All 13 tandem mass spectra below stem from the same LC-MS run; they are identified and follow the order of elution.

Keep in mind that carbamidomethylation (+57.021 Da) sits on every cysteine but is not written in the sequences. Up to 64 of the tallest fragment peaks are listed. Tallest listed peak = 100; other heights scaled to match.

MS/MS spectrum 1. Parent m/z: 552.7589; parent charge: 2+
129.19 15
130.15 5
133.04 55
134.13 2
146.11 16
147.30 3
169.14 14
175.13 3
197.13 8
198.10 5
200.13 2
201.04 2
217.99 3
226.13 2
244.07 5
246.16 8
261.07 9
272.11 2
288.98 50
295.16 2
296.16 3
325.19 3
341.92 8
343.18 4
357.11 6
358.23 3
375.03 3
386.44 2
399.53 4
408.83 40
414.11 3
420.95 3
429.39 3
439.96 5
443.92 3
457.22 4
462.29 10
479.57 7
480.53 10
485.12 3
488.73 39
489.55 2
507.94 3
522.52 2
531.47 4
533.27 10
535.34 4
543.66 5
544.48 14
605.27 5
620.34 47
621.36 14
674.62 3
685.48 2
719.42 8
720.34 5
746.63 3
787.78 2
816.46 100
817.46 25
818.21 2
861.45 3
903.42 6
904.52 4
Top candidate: AGCPVSASEAR
Est. probability: 0.99
Other contenders: n/a
Molecular formula: C43H73N15O17S
Theoretical neutral mass: 1103.5030 Da
Error: +0.3 ppm
Protein: Gamma-glutamyltransferase (Mchl_1157, B7KPG2)
Location: 142-152
Peak assignments: y1 +R (175.13), y2 +A (246.16), y4 +SE (462.29), y5 +A (533.27), y6 +S (620.34), y7 +V (719.42), y8 +P (816.46), y8++ (408.83), y9++ +C (488.73), b2 +AG (129.19), b3 +C (288.98), a3 (261.07), a5 (457.22), y6 iso1 (621.36), y7 iso1 (720.34), y8 iso1 (817.46)

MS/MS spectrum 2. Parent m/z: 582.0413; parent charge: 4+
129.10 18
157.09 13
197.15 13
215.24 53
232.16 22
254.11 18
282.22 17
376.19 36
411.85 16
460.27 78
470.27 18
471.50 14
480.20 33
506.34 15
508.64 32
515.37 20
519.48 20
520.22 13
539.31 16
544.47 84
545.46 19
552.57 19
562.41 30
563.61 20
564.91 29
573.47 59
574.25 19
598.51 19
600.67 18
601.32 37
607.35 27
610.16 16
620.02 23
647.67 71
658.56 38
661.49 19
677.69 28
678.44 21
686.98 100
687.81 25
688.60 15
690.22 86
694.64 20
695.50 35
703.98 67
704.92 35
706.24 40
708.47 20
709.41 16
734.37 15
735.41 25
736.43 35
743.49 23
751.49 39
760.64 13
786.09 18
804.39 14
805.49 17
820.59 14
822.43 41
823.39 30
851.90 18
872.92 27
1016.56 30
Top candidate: ELGGKVQGAIGDLAGSHTDSAEGR
Est. probability: 0.99
Other contenders: n/a
Molecular formula: C95H157N31O37
Theoretical neutral mass: 2324.1357 Da
Error: +0.2 ppm
Peak assignments: y2 +GR (232.16), y7 (735.41), y9++ +SH (480.20), y10 +G (1016.56), y11++ +A (544.47), y12++ +L (600.67), y13++ +D (658.56), y14++ +G (686.98), y15++ +I (743.49), b13++ (620.02), b18+++ (564.91), y1-H2O (157.09), b3-H2O (282.22), b8-H2O (751.49), b9-H2O (822.43), a2 (215.24)

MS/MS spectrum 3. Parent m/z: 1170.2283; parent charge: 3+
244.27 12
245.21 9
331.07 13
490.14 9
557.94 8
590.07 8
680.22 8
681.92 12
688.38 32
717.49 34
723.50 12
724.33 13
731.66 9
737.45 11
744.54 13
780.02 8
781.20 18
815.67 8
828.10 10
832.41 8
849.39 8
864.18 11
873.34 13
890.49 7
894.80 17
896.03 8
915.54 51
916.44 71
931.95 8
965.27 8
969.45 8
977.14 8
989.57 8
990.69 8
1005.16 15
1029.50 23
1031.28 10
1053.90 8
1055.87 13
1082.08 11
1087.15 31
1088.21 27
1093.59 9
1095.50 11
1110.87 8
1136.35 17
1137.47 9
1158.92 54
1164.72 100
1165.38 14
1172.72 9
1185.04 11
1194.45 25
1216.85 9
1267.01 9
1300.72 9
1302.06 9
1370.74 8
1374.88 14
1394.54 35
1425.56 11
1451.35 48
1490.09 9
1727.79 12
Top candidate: YSTEQNGEDVNSKGICPAALGTKDQQPAAFSPK
Est. probability: 0.90
Other contenders: n/a
Molecular formula: C149H234N42O54S
Theoretical neutral mass: 3507.6576 Da
Error: +1.6 ppm
Peak assignments: y2 +PK (244.27), y3 +S (331.07), y7 (717.49), y11 (1216.85), y13 +GT (1374.88), y14++ +L (744.54), y15++ +A (780.02), y16++ +A (815.67), y17++ +P (864.18), y20++ +GIC (1029.50), y31+++ (1087.15), b6 (723.50), a10 (1095.50), y25++ or y12-NH3 (1300.72), precursor-H2O+++ (1164.72)

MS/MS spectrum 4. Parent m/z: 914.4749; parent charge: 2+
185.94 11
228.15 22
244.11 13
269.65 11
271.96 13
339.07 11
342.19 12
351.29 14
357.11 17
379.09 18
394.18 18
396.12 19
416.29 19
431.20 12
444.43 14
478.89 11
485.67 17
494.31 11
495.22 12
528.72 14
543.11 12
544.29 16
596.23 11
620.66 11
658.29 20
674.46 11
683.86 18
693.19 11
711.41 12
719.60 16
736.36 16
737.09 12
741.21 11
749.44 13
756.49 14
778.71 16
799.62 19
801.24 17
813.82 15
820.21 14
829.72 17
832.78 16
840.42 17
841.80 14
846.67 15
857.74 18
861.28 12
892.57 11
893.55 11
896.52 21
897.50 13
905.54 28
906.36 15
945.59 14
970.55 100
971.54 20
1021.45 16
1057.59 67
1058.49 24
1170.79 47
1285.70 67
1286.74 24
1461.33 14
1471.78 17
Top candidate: GGLESVDLSPQAEEIRK
Est. probability: 0.99
Other contenders: n/a
Molecular formula: C77H130N22O29
Theoretical neutral mass: 1826.9374 Da
Error: -1.2 ppm
Peak assignments: y3 +IRK (416.29), y5 +EE (674.46), y8 +PQA (970.55), y9 +S (1057.59), y10 +L (1170.79), y11 +D (1285.70), y13 +SV (1471.78), y13++ (736.36), y15++ +LE (857.74), b3 +GGL (228.15), b4 +E (357.11), b7 +SVD (658.29), b9-H2O (840.42), precursor-H2O++ (905.54), y8 iso1 (971.54), y9 iso1 (1058.49), y11 iso1 (1286.74)

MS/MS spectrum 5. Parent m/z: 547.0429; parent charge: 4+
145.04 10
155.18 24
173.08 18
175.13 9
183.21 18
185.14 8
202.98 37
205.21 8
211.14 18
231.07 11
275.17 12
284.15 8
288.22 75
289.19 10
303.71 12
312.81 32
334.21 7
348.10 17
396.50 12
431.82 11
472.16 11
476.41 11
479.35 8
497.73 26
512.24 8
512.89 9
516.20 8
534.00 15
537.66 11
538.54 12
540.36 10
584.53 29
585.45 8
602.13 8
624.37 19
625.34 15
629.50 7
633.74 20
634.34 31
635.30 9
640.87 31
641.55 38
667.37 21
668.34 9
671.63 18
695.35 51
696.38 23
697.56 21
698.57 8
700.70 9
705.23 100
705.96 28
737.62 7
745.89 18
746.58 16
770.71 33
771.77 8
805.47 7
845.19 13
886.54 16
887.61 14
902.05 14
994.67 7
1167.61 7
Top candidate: RHDASGAPLLTDGGHAILDLR
Est. probability: 0.99
Other contenders: n/a
Molecular formula: C93H153N31O30
Theoretical neutral mass: 2184.1400 Da
Error: +1.2 ppm
Protein: Ribose-5-phosphate isomerase A (rpiA, A9W537)
Location: 165-185
Peak assignments: y1 +R (175.13), y2 +L (288.22), y4 +LD (516.20), y5 +I (629.50), y6 +A (700.70), y9++ +GGH (476.41), y10++ +D (534.00), y11 +T (1167.61), y11++ (584.53), y12++ +L (640.87), y14++ +PL (745.89), b3++ +RHD (205.21), b5++ +AS (284.15), b6 +G (624.37), b6++ (312.81), b7 +A (695.35), b7++ (348.10), a7 (667.37), b7 iso1 (696.38)

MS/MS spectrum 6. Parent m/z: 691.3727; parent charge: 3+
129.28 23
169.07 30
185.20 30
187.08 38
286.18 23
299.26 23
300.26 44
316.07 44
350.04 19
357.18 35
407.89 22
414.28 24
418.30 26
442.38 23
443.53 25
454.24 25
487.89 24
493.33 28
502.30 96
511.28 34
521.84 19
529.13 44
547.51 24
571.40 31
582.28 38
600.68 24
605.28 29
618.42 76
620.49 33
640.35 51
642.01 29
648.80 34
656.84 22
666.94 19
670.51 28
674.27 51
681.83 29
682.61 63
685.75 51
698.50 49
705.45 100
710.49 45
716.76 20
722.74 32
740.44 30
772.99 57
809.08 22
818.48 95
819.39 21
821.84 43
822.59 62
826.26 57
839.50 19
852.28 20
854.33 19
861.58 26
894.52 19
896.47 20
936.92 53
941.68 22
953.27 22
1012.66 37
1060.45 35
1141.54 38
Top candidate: FRVVPVQGEEILSAEEAAK
Est. probability: 0.99
Other contenders: n/a
Molecular formula: C92H150N24O30
Theoretical neutral mass: 2071.0950 Da
Error: +0.6 ppm
Peak assignments: y4 (418.30), y5 +E (547.51), y6 +A (618.42), y7 +S (705.45), y8 +L (818.48), y10 +EI (1060.45), b4 (502.30), b5++ +P (300.26), b6 +V (698.50), b6++ (350.04), b8++ +QG (442.38), b9 +E (1012.66), b10 +E (1141.54), b10++ (571.40), y10-H2O++ (521.84), b2-H2O (286.18), a6 (670.51), precursor-H2O+++ (685.75), y8 iso1 (819.39)

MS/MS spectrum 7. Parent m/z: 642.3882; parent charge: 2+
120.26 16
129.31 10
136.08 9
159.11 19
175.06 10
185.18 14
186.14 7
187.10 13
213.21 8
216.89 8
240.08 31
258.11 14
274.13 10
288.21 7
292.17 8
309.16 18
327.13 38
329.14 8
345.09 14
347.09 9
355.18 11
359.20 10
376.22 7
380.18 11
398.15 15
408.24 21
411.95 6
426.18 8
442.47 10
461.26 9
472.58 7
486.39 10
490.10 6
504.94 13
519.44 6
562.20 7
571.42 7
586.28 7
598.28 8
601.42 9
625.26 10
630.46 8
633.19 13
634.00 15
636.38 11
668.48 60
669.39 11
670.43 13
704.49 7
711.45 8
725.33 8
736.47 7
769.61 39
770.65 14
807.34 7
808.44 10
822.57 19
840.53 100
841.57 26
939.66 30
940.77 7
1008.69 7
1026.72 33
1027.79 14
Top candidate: ASVSVATPVLALR
Est. probability: 0.99
Other contenders: n/a
Molecular formula: C57H102N16O17
Theoretical neutral mass: 1282.7609 Da
Error: +0.7 ppm
Protein: Putative Glucosamine-fructose-6-phosphate aminotransferase (GmlS-like) (TK0001_1105, A0A2N9AK21)
Location: 244-256
Peak assignments: y1 +R (175.06), y2 +L (288.21), y3 +A (359.20), y5 +VL (571.42), y6 +P (668.48), y7 +T (769.61), y8 +A (840.53), y9 +V (939.66), y10 +S (1026.72), b2 +AS (159.11), b3 +V (258.11), b4 +S (345.09), y8-H2O (822.57), y8-H2O++ (411.95), y10-H2O (1008.69), b3-H2O (240.08), b4-H2O (327.13), b5-H2O (426.18), y6 iso1 (669.39), y7 iso1 (770.65), y8 iso1 (841.57), y9 iso1 (940.77), y10 iso1 (1027.79)

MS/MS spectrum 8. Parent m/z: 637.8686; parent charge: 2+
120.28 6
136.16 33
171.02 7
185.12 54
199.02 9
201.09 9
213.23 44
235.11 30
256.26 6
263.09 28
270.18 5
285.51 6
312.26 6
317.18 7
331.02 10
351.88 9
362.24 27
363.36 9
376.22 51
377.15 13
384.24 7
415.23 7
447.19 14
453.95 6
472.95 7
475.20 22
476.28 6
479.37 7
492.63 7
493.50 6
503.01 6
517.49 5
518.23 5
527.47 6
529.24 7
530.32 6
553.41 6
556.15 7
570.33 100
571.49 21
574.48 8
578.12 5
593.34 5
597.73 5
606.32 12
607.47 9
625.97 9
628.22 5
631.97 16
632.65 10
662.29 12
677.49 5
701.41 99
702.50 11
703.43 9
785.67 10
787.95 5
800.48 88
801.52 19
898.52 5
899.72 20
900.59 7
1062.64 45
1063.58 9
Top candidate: LVYVVMPGGIAR
Est. probability: 0.99
Other contenders: n/a
Molecular formula: C59H99N15O14S
Theoretical neutral mass: 1273.7217 Da
Error: +0.8 ppm
Peak assignments: y6 (570.33), y7 +M (701.41), y8 +V (800.48), y9 +V (899.72), y10 +Y (1062.64), b2 +LV (213.23), b3 +Y (376.22), b4 +V (475.20), b5 +V (574.48), y6-NH3 (553.41), b9-H2O (898.52), a2 (185.12), a6 (677.49), imm. Y (136.16), b3 iso1 (377.15), b4 iso1 (476.28), y6 iso1 (571.49), y7 iso1 (702.50), y8 iso1 (801.52), y9 iso1 (900.59), y10 iso1 (1063.58)

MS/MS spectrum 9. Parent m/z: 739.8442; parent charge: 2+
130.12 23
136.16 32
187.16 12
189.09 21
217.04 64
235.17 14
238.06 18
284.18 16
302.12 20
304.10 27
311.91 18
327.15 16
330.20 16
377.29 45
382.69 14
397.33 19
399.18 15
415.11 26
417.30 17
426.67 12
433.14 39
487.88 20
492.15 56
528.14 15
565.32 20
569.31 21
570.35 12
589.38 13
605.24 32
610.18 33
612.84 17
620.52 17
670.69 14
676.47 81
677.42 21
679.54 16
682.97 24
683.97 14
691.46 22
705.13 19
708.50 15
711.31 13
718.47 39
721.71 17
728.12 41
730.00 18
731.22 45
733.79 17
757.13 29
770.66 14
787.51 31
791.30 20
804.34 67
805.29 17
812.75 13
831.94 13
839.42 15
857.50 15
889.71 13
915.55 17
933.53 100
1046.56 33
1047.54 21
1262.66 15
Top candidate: SESELEQALDMAR
Est. probability: 0.99
Other contenders: n/a
Molecular formula: C59H99N17O25S
Theoretical neutral mass: 1477.6719 Da
Error: +1.3 ppm
Protein: Biotin carboxylase (accC, A0A1S1P342)
Location: 173-185
Peak assignments: y3 +MAR (377.29), y4 +D (492.15), y5 +L (605.24), y6 +A (676.47), y7 +Q (804.34), y8 +E (933.53), y9 +L (1046.56), y11 +SE (1262.66), b2 +SE (217.04), b3 +S (304.10), b4 +E (433.14), b4-H2O (415.11), b5-H2O (528.14), a2 (189.09), precursor-H2O++ (731.22), y6 iso1 (677.42), y7 iso1 (805.29), y9 iso1 (1047.54)

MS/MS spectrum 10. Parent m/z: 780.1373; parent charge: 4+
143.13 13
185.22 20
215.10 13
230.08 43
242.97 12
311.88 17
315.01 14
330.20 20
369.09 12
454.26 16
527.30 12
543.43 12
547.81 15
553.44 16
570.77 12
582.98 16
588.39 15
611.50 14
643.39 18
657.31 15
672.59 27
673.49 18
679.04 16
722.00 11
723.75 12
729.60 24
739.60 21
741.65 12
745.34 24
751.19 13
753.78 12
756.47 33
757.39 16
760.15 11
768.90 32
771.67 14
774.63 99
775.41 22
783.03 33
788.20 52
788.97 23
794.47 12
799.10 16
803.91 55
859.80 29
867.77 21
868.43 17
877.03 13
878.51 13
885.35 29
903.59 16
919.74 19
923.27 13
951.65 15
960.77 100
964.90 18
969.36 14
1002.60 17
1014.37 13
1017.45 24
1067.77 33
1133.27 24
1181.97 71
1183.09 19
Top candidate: TQLQDAVPMTLGQEFDGFHATIKEDVAR
Est. probability: 0.90
Other contenders: n/a
Molecular formula: C136H213N37O45S
Theoretical neutral mass: 3116.5237 Da
Error: -1.2 ppm
Peak assignments: y9 (1002.60), y17++ (960.77), y18++ +L (1017.45), y19++ +T (1067.77), y20++ +M (1133.27), y21++ +P (1181.97), y21+++ (788.20), b2 +TQ (230.08), b6 (657.31), b7 +V (756.47), b4-NH3 (454.26), y12++ or y18-H2O+++ (672.59), b7 iso1 (757.39)

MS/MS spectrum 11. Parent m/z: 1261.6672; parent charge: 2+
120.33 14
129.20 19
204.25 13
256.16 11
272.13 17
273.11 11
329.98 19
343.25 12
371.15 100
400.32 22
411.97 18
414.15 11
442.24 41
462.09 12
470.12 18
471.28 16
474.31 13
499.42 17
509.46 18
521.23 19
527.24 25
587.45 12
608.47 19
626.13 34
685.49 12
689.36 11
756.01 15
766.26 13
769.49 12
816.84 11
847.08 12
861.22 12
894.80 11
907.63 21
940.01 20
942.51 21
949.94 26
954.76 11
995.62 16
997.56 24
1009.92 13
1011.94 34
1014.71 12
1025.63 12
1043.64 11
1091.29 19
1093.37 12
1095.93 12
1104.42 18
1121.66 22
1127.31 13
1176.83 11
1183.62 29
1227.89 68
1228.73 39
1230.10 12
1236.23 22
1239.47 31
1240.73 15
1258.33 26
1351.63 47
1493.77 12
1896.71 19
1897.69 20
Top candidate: GVPSADVPGTVTTLPGEIVFNAGAPR
Est. probability: 0.90
Other contenders: n/a
Molecular formula: C112H180N30O36
Theoretical neutral mass: 2521.3177 Da
Error: +0.9 ppm
Protein: Multifunctional fusion protein (ureB, A0A1S1P7X3)
Location: 101-126
Peak assignments: y2 +PR (272.13), y3 +A (343.25), y4 +G (400.32), y12 (1227.89), y24++ (1183.62), b6 (527.24), b7 +V (626.13), b7-H2O (608.47), a2 (129.20), imm. F (120.33), y12 iso1 (1228.73)

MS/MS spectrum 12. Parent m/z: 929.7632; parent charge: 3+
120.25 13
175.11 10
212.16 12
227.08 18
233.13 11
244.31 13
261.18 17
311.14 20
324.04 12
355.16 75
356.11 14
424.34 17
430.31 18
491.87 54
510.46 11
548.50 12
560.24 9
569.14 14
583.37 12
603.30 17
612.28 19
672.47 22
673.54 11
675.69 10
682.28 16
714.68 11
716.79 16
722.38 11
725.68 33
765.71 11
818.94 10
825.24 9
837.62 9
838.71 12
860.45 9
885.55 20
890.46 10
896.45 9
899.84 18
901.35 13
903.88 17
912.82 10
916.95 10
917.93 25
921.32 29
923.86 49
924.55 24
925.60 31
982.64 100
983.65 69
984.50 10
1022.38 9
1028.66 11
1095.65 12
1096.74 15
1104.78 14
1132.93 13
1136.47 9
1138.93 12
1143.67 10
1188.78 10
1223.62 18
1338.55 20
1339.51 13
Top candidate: DCSHFCETVSDPEQLPNVLEAAIR
Est. probability: 0.90
Other contenders: n/a
Molecular formula: C117H183N33O42S2
Theoretical neutral mass: 2786.2640 Da
Error: +1.4 ppm
Protein: Pyruvate dehydrogenase [ubiquinone] (poxB, A0AAX3WMM7)
Location: 124-147
Peak assignments: y1 +R (175.11), y4 +AAI (430.31), y6 +LE (672.47), y8 +NV (885.55), y9 +P (982.64), y9++ (491.87), y10 +L (1095.65), y10++ (548.50), y13++ +PEQ (725.68), b9 (1136.47), b11 +SD (1338.55), y11 or b10 (1223.62), precursor-H2O+++ (923.86), imm. F (120.25), y6 iso1 (673.54), y9 iso1 (983.65), b11 iso1 (1339.51)

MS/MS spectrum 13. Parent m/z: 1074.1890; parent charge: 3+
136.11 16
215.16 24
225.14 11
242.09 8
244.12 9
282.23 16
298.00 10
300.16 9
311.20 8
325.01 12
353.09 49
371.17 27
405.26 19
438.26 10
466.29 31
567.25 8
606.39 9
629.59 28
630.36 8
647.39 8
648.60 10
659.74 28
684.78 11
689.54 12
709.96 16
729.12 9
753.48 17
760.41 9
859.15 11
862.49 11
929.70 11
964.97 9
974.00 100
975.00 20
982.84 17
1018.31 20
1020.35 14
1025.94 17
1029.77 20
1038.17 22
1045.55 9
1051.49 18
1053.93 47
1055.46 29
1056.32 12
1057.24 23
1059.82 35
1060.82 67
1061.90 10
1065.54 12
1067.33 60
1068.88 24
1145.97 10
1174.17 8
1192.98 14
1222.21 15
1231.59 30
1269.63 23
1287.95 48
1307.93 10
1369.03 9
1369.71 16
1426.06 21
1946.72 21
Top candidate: ELGALYIDTVAEPWTGFYFDKDLSQADR
Est. probability: 0.90
Other contenders: n/a
Molecular formula: C148H214N34O47
Theoretical neutral mass: 3219.5401 Da
Error: +1.6 ppm
Peak assignments: y6 (689.54), y17++ (1038.17), y22++ (1287.95), y23++ +Y (1369.03), y24++ +L (1426.06), b3 +ELG (300.16), b4 +A (371.17), b6 +LY (647.39), b7 +I (760.41), b8++ +D (438.26), b16++ (859.15), y21-H2O++ (1222.21), b2-H2O (225.14), b3-H2O (282.23), b4-H2O (353.09), b5-H2O (466.29), a2 (215.16), imm. Y (136.11)

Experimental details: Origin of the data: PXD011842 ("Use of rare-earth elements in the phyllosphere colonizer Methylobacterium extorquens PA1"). The sample was obtained from Methylorubrum extorquens PA1. Experimental condition: strain: PA1; material: bacterial cells; setting: in planta (Arabidopsis thaliana phyllosphere). Proteins were subjected to digestion with trypsin. Tandem mass spectra were obtained on Orbitrap Fusion by means of HCD fragmentation. Fragments were measured at unit resolution, so match them within 0.5 m/z.